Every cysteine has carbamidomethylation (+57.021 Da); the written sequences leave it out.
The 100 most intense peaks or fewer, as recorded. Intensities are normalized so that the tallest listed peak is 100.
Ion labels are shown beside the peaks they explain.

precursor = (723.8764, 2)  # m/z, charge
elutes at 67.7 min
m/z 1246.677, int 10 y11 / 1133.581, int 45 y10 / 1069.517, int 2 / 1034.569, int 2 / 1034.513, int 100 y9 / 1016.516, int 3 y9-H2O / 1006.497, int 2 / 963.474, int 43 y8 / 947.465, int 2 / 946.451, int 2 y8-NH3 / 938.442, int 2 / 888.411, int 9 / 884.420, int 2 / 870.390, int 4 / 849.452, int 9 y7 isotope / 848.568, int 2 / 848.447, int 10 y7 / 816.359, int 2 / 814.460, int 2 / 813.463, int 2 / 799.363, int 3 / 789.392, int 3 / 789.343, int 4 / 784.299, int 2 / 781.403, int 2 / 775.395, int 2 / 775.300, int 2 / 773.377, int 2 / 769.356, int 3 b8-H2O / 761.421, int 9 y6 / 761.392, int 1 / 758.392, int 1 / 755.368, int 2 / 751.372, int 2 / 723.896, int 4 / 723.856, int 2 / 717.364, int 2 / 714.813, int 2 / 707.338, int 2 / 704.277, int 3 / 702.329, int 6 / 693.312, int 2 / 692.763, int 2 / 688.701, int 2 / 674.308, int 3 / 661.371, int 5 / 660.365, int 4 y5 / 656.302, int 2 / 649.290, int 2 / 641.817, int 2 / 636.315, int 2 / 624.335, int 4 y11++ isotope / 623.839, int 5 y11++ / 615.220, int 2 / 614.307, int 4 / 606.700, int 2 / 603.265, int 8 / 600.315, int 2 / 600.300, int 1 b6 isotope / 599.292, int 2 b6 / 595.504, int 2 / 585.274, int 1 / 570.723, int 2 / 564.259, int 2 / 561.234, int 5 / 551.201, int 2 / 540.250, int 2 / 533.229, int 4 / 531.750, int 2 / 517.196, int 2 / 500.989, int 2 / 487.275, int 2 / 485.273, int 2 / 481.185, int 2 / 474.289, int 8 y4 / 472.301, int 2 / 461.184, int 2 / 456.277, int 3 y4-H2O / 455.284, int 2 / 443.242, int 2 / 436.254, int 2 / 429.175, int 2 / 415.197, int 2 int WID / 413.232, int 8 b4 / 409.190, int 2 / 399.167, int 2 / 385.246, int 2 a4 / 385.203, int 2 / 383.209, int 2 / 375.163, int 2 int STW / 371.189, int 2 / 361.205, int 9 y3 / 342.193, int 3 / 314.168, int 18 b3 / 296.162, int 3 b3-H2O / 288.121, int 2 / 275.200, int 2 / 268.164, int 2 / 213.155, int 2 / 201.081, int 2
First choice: AELVADSTWIDVK, almost certain, 99%
Mods: none | Formula: C65H103N15O22 | Monoisotopic mass: 1445.7402 Da | Mass error: -1.4 ppm | Intensity explained: 63% | Bond coverage: 9 of 12 | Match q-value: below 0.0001 | Observed mass: 1445.738 Da | Residues whose order the peaks leave open: A1-E2, D11-K13

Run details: The peptides result from digestion with trypsin. Instrument of acquisition: timsTOF Pro.